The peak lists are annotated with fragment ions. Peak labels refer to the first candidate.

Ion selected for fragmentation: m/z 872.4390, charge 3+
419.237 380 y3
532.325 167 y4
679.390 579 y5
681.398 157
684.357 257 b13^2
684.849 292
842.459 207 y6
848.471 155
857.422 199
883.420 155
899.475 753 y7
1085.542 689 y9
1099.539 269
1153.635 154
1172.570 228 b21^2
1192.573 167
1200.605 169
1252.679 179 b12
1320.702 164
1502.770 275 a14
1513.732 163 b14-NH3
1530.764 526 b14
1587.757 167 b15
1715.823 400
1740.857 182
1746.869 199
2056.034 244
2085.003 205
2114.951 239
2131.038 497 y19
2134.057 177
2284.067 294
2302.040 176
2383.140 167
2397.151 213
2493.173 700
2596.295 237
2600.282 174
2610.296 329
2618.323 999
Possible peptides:
1. IKENPGPLGQFADYGEGYFIFPR | 0.99
Elemental formula: C124H175N29O34 | Calculated monoisotopic mass: 2614.2856 Da | Share of listed intensity explained: 43% | Neutral mass: 2614.295 Da

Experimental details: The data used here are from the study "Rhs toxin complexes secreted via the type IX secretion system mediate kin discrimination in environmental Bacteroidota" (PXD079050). Sample species: Chryseobacterium nematophagum. Sample conditions: material: culture supernatant (secreted proteins); time: overnight culture; extract: TCA precipitation. The peptides come from proteins digested with trypsin. What were the spectra measured on? timsTOF HT.